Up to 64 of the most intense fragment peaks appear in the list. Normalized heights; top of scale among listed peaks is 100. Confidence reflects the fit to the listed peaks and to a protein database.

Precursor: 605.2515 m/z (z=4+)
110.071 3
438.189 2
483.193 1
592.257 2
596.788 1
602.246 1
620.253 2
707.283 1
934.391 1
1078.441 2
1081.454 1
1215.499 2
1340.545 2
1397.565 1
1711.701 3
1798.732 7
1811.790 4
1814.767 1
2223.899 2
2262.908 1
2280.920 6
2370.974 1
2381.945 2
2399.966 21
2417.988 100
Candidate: HGSGSGHSSSHGQHGSGSSYS[+27.9949]YSR - 0.10; HGSGSGHSSSHGQHGSGSSYSYS[+27.9949]R - 0.10; HGSGSGHSSSHGQHGSGSS[+27.9949]YSYSR - 0.10; HGSGSGHSSSHGQHGSGS[+27.9949]SYSYSR - 0.10
Peak labels (top candidate):
* 934.391 = y8
* 1078.441 = y10
* 1215.499 = y11
* 1711.701 = y16
* 1798.732 = y17
* 2223.899 = y22
* 2280.920 = y23
* 483.193 = b6
* 620.253 = b7
* 707.283 = b8
* 602.246 = b13^2+
* 1340.545 = b14
* 1397.565 = b15
* 2262.908 = y23-H2O
* 592.257 = a7
* 2417.988 = p
* 110.071 = imm. H

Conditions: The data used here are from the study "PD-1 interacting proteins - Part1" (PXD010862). Organism: Mus musculus. Proteins were cut into peptides with trypsin. MS instrument: Orbitrap Fusion Lumos. Fragment peaks have been charge-reduced to 1+ wherever their charge could be determined.